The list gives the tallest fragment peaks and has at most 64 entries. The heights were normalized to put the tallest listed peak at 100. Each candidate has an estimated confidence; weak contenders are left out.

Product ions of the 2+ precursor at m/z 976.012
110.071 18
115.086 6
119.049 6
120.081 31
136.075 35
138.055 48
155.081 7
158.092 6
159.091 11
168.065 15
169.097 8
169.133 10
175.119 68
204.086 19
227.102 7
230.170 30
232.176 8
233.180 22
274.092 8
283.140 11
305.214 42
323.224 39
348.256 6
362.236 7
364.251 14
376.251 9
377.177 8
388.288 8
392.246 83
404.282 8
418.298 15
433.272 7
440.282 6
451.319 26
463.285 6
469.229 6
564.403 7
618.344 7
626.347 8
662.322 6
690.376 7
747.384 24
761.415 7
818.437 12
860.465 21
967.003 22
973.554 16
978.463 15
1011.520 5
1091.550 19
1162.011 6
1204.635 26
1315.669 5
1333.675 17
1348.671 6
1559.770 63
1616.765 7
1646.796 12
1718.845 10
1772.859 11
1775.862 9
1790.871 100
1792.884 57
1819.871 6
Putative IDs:
  [+304.2071]-SPQ[+0.9840]ELLC[+57.0215]GASLISDR (0.98)
PTMs: a TMTpro tag on the N-terminus, deamidation on Q3 and carbamidomethylation on C7; Elemental formula: C76[13C]7H140N20[15N]2O29S; Explained intensity: 42%; Bond coverage: 11 of 14; Neutral mass: 1950.009 Da; Stretches of unproven order: P2-Q3, S13-D14
Interpreted peaks:
175.119: y1
377.177: y3
690.376: y6
761.415: y7
818.437: y8
978.463: y9
1091.550: y10
1204.635: y11
1333.675: y12
1559.770: y14
392.246: b1
618.344: b3
747.384: b4
860.465: b5
973.554: b6
1348.671: b10
158.092: y1-NH3
1315.669: y12-H2O
364.251: a1
967.003: p-H2O++
469.229: internal PQ[+0.9840]EL
305.214: whole tag

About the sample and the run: The sample was taken from Homo sapiens. Proteolysis: trypsin. The instrument was Orbitrap Exploris 480, and the fragmentation method was HCD.